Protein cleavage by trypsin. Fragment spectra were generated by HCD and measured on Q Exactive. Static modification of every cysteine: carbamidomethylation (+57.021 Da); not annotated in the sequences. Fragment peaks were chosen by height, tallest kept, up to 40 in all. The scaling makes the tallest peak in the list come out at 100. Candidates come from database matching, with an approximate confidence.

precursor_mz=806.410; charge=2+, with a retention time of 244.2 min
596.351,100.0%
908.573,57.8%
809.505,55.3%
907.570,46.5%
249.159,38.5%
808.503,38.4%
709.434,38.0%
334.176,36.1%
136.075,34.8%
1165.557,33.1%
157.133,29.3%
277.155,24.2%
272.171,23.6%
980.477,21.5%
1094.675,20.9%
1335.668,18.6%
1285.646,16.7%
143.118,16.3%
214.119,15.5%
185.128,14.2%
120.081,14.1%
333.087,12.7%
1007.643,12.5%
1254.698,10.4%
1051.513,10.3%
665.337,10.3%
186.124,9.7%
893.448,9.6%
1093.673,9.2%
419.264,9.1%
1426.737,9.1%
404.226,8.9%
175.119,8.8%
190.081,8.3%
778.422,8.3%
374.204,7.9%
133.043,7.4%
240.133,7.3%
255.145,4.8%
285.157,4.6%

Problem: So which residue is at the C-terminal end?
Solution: R = arginine.

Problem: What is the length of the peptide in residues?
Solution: Residue count: 15.

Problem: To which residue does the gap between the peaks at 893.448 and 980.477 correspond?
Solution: The spacing of 87.029 matches serine (S), whose residue mass is 87.032.

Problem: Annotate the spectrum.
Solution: y(1) +R = 175.119 | y(4) +TAG = 404.226 | y(6) +NF = 665.337 | y(7) +I = 778.422 | y(8) +D = 893.448 | y(9) +S = 980.477 | y(10) +A = 1051.513 | y(11) +N = 1165.557 | y(13) +GI = 1335.668 | b(2) +YL = 277.155 | b(3) +G = 334.176 | a(2) = 249.159 | int GIN = 285.157 | imm(F) = 120.081 | imm(Y) = 136.075

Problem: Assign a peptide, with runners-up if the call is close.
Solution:
- YLGINASDINFTAGR (prob. 0.99)